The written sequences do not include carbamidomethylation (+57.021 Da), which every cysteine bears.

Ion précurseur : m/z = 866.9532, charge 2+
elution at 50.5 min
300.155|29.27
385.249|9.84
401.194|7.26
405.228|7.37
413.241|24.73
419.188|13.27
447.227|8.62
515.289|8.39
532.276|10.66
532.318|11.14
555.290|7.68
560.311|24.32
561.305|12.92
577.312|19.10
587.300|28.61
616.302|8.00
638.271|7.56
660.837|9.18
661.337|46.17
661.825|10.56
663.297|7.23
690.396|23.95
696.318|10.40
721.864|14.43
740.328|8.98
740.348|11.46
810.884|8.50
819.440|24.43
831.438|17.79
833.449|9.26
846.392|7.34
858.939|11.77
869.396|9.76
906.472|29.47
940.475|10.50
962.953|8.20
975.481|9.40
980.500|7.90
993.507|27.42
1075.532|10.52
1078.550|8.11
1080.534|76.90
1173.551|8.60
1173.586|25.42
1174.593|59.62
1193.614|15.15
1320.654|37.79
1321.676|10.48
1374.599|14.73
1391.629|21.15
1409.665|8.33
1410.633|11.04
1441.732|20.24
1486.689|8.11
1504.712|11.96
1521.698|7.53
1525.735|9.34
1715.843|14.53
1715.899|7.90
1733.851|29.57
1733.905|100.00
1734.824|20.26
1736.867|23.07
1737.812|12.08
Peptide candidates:
  AN[Deamidated]LIFPTGSPSWSNIK 70%
Observed mass: 1731.892 Da
Assigned peaks: 831.438 is y7, 975.481 is y9, 1173.586 is y11, 587.300 is y11^2+, 1320.654 is y12, 660.837 is y12^2+, 300.155 is b3, 413.241 is b4, 560.311 is b5, 532.318 is a5

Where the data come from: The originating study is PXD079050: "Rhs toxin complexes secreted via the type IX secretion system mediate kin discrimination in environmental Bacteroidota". The sample comes from Chryseobacterium nematophagum. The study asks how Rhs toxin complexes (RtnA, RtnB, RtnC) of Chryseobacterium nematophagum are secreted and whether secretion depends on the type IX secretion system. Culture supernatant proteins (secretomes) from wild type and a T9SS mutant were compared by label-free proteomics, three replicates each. The sample: material: culture supernatant (secreted proteins); time: overnight culture; extract: TCA precipitation. The digestion used trypsin. The mass spectrometer used for acquisition was timsTOF HT.